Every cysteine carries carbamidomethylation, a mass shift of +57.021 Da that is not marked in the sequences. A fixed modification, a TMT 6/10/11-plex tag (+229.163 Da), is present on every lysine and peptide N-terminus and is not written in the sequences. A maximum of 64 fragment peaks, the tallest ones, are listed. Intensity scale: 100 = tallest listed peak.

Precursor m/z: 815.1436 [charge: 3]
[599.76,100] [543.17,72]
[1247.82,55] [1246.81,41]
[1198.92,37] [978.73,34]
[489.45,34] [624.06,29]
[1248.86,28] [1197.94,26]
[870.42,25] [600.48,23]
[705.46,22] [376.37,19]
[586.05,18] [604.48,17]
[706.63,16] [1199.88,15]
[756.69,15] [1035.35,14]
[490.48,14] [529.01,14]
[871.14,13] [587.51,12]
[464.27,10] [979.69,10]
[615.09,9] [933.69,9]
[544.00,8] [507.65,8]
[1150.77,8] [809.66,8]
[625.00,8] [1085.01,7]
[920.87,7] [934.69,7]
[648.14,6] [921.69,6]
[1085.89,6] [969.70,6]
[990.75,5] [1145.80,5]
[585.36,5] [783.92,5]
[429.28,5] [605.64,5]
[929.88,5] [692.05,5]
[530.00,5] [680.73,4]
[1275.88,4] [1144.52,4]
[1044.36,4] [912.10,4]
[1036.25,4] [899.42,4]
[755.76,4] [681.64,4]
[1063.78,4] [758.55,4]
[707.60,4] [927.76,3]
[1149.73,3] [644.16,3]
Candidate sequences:
- KPLESALPSEDLTDLK (firm, 99%)
Mods: only the fixed ones
Chemical formula: C101[13C]12H190N21[15N]3O34
Error: -4.1 ppm
Share of listed intensity explained: 50%
Cleavages seen: 10 of 15
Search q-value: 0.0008
Order taken from the database: P2-S5, S9-E10, D11-L12
Identified fragments:
* 376.37 = y1
* 489.45 = y2
* 490.48 = y2 M+1
* 507.65 = b5(2+)
* 543.17 = b6(2+)
* 587.51 = b1
* 599.76 = b7(2+)
* 604.48 = y3
* 605.64 = y3 M+1
* 615.09 = y9-18(2+)
* 624.06 = y9(2+)
* 648.14 = b8(2+)
* 705.46 = y4
* 870.42 = b12(2+)
* 933.69 = y6
* 934.69 = y6 M+1
* 1149.73 = y8
* 1197.94 = b7
* 1246.81 = y9

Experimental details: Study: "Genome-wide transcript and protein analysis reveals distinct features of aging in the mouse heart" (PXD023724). The sample was sourced from Mus musculus. Sample conditions: strain: Diversity Outbred; material: heart; mixed in run: 10 mice of ages 6, 12 and 18 months, both sexes. The proteins underwent trypsin digestion. Fragment spectra were generated by CID and measured on Orbitrap Fusion. Fragment masses are of low resolution, good to about 0.5 m/z.